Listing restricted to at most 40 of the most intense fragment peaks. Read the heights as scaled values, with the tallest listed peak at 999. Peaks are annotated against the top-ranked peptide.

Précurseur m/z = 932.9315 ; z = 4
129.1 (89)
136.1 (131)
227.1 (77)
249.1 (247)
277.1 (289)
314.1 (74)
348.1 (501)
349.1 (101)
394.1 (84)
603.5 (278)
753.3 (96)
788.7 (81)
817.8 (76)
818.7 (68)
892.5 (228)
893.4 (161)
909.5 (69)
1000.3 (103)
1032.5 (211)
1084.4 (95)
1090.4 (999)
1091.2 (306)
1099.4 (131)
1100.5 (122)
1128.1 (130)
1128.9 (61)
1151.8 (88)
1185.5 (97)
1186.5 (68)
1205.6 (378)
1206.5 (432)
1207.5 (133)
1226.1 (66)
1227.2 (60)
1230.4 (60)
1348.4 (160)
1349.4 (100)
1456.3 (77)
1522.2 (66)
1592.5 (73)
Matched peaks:
- y7, 753.3
- y11, 1185.5
- y12, 1348.4
- y16++, 909.5
- y22++, 1226.1
- y22+++, 817.8
- y26++, 1456.3
- y27++, 1522.2
- y29+++, 1090.4
- y30+++, 1128.1
- y31+++, 1151.8
- y32+++, 1205.6
- b2, 277.1
- b3, 348.1
- a2, 249.1
- y29-H2O+++ or y29-NH3+++, 1084.4
- imm(Y), 136.1
- y11 isotope, 1186.5
- y12 isotope, 1349.4
Interpretation: IYALPEMSEEDGYKVADLEVKYGEMDGYSAEAR (probable)
Modified residues: none
Elemental formula: C163H246N38O58S2
Monoisotopic mass: 3727.6910 Da
Precursor error: +1.6 ppm
Intensity explained: 56%
Cleavages seen: 11 of 32
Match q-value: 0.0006

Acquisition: enzyme=trypsin. How were the spectra acquired? On Orbitrap Fusion, using HCD. Fragment tolerance: 0.5 m/z.